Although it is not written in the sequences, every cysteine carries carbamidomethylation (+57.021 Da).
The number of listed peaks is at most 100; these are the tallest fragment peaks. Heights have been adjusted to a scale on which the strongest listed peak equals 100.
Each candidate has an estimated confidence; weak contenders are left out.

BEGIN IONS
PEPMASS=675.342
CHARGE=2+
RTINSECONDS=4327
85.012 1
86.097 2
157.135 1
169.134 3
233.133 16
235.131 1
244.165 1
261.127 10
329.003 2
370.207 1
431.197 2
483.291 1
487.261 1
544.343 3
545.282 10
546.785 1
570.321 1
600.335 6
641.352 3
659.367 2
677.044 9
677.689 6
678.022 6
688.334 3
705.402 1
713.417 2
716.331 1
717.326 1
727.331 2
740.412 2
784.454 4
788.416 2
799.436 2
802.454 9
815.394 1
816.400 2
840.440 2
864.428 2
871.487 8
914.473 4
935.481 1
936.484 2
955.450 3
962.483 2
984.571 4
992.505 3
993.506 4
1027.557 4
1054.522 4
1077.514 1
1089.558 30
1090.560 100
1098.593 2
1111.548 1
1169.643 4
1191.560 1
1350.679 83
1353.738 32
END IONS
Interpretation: M(ox)IPGFEDGLVGAK
Estimated probability: 99%
Formula: C60H96N14O19S
Explained intensity: 19%
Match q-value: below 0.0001
Measured neutral mass: 1348.669 Da
Fragment assignments: 86.097: imm(L/I), 233.133: a_2, 261.127: b_2, 544.343: y_6, 545.282: y_11^2+, 659.367: y_7, 788.416: y_8, 935.481: y_9, 992.505: y_10, 1089.558: y_11

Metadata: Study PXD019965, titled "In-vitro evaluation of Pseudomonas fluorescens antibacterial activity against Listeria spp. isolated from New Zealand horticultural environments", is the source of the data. This sample is of Pseudomonas fluorescens origin. Proteolysis was carried out with trypsin. The mass spectrometer was TripleTOF 6600.